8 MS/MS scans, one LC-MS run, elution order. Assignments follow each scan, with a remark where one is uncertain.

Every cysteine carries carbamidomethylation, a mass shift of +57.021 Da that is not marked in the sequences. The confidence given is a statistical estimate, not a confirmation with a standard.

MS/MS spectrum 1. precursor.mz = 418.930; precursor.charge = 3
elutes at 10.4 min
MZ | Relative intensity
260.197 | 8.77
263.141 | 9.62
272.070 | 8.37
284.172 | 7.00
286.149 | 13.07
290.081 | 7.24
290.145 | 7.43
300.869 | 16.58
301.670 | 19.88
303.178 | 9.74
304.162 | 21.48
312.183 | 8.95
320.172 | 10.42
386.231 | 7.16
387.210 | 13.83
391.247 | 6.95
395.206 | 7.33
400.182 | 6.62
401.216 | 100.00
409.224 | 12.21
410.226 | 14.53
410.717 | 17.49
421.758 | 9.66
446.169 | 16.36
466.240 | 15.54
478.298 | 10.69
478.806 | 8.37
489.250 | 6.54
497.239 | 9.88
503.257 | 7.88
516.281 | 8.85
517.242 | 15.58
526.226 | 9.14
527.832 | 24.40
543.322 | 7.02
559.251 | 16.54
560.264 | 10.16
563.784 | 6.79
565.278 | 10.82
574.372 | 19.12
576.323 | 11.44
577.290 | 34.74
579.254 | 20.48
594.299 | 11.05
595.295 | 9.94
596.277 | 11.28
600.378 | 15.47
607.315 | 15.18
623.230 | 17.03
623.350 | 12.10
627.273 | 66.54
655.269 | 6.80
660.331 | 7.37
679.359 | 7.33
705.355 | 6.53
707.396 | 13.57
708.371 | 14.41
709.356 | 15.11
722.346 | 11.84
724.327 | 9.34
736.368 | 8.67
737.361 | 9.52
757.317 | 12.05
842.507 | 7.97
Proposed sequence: TVVLNKPVEKK, low, 60%; or none of these, low, 40%
Neutral mass: 1253.768 Da
Peaks accounted for: [(527.832, "y9++"), (600.378, "y5"), (478.298, "y8++"), (421.758, "y7++"), (842.507, "y7")]

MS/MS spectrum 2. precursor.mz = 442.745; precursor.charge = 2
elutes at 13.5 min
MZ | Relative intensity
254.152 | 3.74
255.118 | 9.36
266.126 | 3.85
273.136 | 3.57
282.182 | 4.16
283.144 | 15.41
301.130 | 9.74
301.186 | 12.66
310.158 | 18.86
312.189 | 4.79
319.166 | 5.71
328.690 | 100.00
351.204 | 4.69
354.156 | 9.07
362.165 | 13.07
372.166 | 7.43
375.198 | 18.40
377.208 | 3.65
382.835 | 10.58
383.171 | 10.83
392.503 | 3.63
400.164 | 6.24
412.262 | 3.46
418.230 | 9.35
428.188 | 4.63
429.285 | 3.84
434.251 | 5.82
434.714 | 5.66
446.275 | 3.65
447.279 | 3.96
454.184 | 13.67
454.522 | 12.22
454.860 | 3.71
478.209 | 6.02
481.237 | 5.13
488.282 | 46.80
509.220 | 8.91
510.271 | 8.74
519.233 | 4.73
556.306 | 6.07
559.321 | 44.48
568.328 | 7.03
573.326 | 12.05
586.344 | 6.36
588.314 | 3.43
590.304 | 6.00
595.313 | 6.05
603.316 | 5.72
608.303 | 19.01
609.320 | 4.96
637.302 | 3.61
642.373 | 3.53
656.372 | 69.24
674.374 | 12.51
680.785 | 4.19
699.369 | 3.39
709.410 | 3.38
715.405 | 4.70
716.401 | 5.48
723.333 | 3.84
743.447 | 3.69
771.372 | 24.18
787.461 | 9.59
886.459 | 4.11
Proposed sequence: LDPALAER, medium, 75%; or none of these, very low, 25%
Neutral mass: 883.475 Da
Peaks accounted for: [(328.690, "y6++"), (656.372, "y6"), (488.282, "y4"), (559.321, "y5"), (375.198, "y3"), (282.182, "int(PAL)")]

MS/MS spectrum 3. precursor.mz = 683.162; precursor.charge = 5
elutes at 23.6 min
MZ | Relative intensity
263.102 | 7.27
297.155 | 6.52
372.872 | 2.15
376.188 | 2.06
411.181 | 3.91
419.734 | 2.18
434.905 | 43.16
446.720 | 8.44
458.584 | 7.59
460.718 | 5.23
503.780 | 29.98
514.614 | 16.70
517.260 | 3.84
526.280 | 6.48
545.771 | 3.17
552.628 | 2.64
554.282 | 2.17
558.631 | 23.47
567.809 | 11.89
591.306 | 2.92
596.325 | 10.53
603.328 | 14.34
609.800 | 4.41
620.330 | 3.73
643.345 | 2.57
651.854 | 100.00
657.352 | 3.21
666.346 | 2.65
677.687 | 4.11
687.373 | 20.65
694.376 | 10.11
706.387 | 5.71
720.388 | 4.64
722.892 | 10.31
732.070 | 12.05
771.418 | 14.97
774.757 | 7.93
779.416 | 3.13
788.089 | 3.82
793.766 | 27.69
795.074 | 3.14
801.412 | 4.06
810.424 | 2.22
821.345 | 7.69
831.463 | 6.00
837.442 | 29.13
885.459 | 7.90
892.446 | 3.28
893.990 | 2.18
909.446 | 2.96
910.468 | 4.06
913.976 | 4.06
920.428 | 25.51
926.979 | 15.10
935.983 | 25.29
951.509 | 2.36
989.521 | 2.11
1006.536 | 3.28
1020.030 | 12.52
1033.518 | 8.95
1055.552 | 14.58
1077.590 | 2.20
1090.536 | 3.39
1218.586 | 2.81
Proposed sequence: unidentified
Neutral mass: 3410.774 Da

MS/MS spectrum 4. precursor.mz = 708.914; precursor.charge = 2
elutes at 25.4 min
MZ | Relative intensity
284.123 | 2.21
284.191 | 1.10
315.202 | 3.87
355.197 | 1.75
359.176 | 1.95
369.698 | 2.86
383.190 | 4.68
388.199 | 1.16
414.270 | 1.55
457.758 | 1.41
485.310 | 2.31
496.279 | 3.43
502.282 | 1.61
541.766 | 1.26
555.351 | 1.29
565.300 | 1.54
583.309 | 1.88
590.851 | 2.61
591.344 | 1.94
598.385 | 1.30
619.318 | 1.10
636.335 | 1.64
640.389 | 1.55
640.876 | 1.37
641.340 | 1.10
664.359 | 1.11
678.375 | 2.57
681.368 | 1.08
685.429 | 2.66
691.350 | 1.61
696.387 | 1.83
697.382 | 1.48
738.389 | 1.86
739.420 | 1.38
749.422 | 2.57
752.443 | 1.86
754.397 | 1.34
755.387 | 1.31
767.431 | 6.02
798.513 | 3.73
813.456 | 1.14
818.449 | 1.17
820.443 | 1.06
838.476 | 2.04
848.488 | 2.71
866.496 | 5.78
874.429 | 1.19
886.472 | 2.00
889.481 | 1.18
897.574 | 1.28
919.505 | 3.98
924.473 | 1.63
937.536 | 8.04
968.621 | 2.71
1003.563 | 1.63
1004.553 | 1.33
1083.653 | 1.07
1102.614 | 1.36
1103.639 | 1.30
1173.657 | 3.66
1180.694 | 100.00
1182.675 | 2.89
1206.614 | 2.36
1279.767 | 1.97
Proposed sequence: no reliable match
Neutral mass: 1415.813 Da

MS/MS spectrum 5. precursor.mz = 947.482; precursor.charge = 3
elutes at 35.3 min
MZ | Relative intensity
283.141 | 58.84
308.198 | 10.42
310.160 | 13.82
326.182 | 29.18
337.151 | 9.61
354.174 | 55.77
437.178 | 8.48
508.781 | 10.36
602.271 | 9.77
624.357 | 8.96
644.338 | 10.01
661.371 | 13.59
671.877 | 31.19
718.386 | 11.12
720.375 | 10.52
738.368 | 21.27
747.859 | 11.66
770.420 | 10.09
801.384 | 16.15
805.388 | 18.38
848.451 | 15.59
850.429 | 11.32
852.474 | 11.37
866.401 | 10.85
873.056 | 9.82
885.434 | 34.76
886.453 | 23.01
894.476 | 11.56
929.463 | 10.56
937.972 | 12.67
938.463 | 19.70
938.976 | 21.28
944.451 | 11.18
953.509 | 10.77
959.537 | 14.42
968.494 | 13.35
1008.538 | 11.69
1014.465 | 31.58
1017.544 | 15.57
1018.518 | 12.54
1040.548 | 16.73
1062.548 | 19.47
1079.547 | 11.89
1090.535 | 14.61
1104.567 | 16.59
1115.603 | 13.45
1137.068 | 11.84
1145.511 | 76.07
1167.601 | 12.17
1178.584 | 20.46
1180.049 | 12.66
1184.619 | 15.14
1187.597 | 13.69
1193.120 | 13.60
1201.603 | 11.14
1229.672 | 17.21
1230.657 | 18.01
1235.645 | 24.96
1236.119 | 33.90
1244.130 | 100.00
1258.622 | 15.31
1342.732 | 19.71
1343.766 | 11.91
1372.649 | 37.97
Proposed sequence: none found
Neutral mass: 2839.424 Da

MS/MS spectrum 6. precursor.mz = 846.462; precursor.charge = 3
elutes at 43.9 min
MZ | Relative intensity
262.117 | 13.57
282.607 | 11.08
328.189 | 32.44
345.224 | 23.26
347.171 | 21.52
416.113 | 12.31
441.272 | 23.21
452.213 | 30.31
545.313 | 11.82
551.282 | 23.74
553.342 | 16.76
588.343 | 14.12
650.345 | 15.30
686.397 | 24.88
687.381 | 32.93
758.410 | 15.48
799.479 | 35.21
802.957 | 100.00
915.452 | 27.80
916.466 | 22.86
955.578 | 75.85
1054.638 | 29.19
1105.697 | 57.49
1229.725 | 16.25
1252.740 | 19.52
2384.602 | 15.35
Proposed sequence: NFTGLAESLPPEQVVGVLNQVLGR, fairly high, 90%
Formula: C113H185N31O35 | Backbone bonds with an ion: 7 of 23 | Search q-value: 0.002 | Neutral mass: 2536.364 Da | Stretches of unproven order: N1-F2, T3-L9, P10-V14, G16-V17, N19-V21, L22-R24
Peaks accounted for: [(802.957, "y15++"), (955.578, "y9"), (799.479, "y7"), (452.213, "int(PPEQ)"), (1054.638, "y10"), (915.452, "b9-H2O"), (686.397, "y6"), (551.282, "int(PPEQV)"), (345.224, "y3"), (441.272, "y8-NH3++"), (262.117, "b2")]

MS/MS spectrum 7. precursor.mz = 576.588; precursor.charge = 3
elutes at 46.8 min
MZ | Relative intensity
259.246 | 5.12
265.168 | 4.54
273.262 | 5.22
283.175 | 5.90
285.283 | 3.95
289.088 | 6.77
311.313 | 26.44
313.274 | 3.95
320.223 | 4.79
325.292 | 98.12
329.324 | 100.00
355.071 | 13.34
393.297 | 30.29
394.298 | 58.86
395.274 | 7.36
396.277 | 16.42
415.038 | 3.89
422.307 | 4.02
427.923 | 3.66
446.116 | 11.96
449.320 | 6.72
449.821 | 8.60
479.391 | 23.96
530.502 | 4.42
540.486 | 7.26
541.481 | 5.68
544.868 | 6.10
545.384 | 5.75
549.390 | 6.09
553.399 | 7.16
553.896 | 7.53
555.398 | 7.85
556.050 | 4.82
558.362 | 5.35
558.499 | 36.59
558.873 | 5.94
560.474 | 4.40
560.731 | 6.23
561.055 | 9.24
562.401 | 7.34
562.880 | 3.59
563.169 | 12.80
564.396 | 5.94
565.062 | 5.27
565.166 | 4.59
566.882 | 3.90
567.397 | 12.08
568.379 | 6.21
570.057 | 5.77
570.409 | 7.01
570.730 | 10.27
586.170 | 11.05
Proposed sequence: not identified
Neutral mass: 1726.742 Da

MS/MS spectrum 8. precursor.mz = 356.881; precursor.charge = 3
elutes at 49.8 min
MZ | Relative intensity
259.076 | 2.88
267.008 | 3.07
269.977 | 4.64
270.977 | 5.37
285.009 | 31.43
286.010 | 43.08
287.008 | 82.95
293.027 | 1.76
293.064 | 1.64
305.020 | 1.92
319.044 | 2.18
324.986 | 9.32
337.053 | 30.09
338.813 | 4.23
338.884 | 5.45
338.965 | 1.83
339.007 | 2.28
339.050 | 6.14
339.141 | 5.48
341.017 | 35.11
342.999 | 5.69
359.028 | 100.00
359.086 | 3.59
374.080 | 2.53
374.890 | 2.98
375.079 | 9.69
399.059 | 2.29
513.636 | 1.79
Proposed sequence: no reliable match
Neutral mass: 1067.621 Da

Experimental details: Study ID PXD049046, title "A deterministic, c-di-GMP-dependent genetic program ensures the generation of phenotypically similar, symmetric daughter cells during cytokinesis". Sample from Myxococcus xanthus. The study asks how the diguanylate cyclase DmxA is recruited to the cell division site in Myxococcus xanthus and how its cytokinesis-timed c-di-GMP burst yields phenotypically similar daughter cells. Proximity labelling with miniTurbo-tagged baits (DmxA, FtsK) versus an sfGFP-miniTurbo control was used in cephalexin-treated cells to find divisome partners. Proteolysis: trypsin. Fragmentation: HCD; instrument: Orbitrap Exploris 480.